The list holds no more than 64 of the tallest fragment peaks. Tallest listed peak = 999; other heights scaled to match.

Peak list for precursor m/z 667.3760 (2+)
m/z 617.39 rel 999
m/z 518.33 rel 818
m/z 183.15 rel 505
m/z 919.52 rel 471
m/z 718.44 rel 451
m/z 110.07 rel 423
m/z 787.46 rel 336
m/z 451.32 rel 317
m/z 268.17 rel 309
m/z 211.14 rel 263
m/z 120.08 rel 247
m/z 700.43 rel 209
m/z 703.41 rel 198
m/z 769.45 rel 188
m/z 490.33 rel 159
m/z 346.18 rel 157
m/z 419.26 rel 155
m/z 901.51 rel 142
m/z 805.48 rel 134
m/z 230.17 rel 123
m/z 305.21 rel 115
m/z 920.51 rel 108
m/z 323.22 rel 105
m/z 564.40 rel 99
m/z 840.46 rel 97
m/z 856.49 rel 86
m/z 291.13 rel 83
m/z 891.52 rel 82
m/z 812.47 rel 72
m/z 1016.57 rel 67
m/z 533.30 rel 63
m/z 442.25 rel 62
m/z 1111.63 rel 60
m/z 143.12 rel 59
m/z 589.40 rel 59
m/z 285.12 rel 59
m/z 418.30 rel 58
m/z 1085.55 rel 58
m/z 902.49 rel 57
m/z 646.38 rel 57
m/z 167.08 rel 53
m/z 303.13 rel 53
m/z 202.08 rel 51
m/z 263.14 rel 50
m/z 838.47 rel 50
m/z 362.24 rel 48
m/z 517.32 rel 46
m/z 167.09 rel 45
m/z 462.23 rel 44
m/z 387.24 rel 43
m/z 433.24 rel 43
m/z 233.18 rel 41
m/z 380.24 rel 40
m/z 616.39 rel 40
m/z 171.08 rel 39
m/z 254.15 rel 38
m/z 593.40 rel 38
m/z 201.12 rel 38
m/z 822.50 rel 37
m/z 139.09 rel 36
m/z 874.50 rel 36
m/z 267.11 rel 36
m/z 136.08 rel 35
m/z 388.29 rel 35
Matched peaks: none
Candidate: not identified
Neutral mass: 1332.737 Da

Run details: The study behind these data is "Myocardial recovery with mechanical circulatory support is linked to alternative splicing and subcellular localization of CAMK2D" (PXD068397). Species of origin: Homo sapiens. Proteins were subjected to digestion with trypsin. Acquired on Q Exactive HF-X. Peaks come from MaxQuant's processed lists, in which most multiply charged fragments are given as 1+.